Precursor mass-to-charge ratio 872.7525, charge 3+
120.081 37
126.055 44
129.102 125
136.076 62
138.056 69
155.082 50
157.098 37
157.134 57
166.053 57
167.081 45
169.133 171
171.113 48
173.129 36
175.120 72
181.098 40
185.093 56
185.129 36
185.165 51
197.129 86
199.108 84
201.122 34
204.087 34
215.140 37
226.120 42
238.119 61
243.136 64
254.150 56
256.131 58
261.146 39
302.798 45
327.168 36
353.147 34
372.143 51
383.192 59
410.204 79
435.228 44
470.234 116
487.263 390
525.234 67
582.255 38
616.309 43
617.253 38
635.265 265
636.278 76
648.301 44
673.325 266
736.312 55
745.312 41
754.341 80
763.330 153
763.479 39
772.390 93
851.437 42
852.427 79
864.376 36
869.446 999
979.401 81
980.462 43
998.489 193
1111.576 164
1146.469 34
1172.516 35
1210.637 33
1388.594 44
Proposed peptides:
#1 TDPTGYTQDPSAATVLEPVGEPSQR, probability 0.99
Monoisotopic mass: 2615.2351 Da | Error: +0.2 ppm | Neutral mass: 2615.236 Da | Order taken from the database: T1-Y6, P10-T14, P22-Q24
Assignments: 175.120 -> y1; 487.263 -> y4; 616.309 -> y5; 673.325 -> y6; 772.390 -> y7; 869.446 -> y8; 435.228 -> y8 2+; 998.489 -> y9; 1111.576 -> y10; 1210.637 -> y11; 635.265 -> b6; 736.312 -> b7; 864.376 -> b8; 979.401 -> b9; 470.234 -> y4-NH3; 851.437 -> y8-H2O; 852.427 -> y8-NH3; 617.253 -> b6-H2O; 1146.469 -> b11-NH3; 1388.594 -> b14-H2O; 129.102 -> internal VG-CO; 157.098 -> internal VG; 167.081 -> internal PS-H2O; 169.133 -> internal PV-CO; 171.113 -> internal PT-CO; 173.129 -> internal TV-CO; 181.098 -> internal PT-H2O; 185.093 -> internal PS; 197.129 -> internal PV; 199.108 -> internal PT; 201.122 -> internal TV; 215.140 -> internal LE-CO; 238.119 -> internal PTG-H2O; 243.136 -> internal LE; 254.150 -> internal PVG; 256.131 -> internal PTG; 327.168 -> internal PSAA; 383.192 -> internal EPVG; 648.301 -> internal PTGYTQ; 136.076 -> immonium Y

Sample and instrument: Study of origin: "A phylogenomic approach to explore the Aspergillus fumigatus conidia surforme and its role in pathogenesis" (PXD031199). The sample: material: conidial surface peptides (trypsin shaving); medium: potato dextrose agar. Protease for the digest: trypsin. The data come from Q Exactive HF.